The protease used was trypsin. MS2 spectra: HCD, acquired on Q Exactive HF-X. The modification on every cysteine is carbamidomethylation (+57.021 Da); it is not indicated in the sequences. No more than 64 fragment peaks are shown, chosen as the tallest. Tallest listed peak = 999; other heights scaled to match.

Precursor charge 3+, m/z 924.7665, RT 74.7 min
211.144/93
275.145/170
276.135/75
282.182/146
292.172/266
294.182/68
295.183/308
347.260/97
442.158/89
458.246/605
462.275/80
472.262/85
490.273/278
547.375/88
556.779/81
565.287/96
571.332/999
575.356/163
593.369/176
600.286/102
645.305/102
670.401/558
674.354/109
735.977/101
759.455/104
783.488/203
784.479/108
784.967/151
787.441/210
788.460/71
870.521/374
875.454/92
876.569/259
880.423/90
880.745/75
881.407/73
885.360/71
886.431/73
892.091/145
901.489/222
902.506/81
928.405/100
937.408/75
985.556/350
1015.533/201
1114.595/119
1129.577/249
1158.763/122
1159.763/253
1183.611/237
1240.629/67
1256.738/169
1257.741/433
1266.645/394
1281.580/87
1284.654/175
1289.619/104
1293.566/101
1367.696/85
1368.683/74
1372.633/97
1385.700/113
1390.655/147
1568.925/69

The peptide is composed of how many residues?
Its length is 23 residues.

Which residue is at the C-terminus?
R = arginine.

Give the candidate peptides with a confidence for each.
#1 ER(+6)PTPSLNNNCTTS(ph)EDSLVLYNR(+6) (confidence 0.98)

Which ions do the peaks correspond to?
295.18 -> y2, 458.25 -> y3, 571.33 -> y4, 670.40 -> y5, 783.49 -> y6, 870.52 -> y7, 985.56 -> y8, 1114.60 -> y9, 1281.58 -> y10, 292.17 -> b2, 490.27 -> b4, 674.35 -> b6, 787.44 -> b7, 901.49 -> b8, 1015.53 -> b9, 1129.58 -> b10, 565.29 -> b10++, 1289.62 -> b11, 645.31 -> b11++, 1390.66 -> b12, 1183.61 -> y10-H3PO4, 1284.65 -> y11-H3PO4, 1385.70 -> y12-H3PO4, 275.15 -> b2-NH3, 472.26 -> b4-H2O, 556.78 -> b10-NH3++, 1372.63 -> b12-H2O, 885.36 -> b15-H2O++, 892.09 -> precursor-H3PO4+++

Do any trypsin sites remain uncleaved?
No.

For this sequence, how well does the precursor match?
Calc. m/z 924.7614, error +5.5 ppm.